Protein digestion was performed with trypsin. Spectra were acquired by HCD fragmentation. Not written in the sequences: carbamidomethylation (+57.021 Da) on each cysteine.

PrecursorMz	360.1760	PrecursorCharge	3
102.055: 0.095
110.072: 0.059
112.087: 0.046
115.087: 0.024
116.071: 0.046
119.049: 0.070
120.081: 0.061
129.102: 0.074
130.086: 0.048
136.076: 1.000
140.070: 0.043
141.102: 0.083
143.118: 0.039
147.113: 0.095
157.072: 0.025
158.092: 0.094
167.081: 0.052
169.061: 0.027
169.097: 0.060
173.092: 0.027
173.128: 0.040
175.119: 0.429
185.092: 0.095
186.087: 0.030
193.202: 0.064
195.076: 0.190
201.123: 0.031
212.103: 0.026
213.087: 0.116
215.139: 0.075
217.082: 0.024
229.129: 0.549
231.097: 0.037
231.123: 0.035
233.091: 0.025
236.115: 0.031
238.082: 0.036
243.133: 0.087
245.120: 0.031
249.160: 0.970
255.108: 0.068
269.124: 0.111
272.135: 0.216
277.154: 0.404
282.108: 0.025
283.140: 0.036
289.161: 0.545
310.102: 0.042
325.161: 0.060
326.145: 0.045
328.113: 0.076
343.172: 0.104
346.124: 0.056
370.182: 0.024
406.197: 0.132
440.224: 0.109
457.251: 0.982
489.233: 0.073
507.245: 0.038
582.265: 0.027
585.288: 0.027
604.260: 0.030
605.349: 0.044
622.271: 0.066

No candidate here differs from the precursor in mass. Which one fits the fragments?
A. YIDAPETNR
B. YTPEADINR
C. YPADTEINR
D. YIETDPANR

Pick D, YIETDPANR. b and y ions with a match: 3 for A, 2 for B, 2 for C and 8 for D.

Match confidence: 0.99
What each peak is: 102.055 = Imm-E | 112.087 = Imm-R-17 | 136.076 = Imm-Y | 141.102 = internal PA-28 | 158.092 = y1-17 | 169.097 = internal PA | 175.119 = y1 | 185.092 = internal DP-28 | 186.087 = internal AN | 213.087 = internal DP | 215.139 = internal IE-28 | 217.082 = internal TD | 229.129 = y4^2 | 231.097 = internal ET | 243.133 = internal IE | 249.160 = a2 | 272.135 = y2-17 | 277.154 = b2 | 283.140 = internal PAN | 289.161 = y2 | 328.113 = internal ETD-18 | 343.172 = y3-17 | 346.124 = internal ETD | 406.197 = b3 | 440.224 = y4-17 | 457.251 = y4 | 489.233 = b4-18 | 507.245 = b4 | 604.260 = b5-18 | 622.271 = b5